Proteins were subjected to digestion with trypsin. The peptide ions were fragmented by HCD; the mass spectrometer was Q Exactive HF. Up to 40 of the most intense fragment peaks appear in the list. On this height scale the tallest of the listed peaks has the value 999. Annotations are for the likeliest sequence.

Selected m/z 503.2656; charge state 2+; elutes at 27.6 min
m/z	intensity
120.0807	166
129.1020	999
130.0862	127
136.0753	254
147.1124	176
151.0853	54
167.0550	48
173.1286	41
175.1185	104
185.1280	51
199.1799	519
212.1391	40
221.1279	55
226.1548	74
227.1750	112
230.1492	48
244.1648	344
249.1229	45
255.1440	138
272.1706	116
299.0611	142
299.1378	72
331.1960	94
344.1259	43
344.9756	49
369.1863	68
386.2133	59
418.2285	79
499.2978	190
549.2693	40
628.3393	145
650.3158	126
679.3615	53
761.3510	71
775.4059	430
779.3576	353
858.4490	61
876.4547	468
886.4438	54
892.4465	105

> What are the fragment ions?
147.1124 is y1 +K; 244.1648 is y2 +P; 331.1960 is y3 +S; 418.2285 is y4 +S; 549.2693 is y5 +M; 650.3158 is y6 +T; 779.3576 is y7 +E; 892.4465 is y8 +I; 227.1750 is b2 +II; 129.1020 is y1-H2O; 130.0862 is y1-NH3; 226.1548 is y2-H2O; 761.3510 is y7-H2O; 199.1799 is a2

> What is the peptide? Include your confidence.
IIETMSSPK (99%)
Looks chimeric with: KTFEINPR (2+, m/z 502.78): 175.1185 is y1; 230.1492 is b2; 272.1706 is y2; 386.2133 is y3; 499.2978 is y4; 628.3393 is y5; 775.4059 is y6; 876.4547 is y7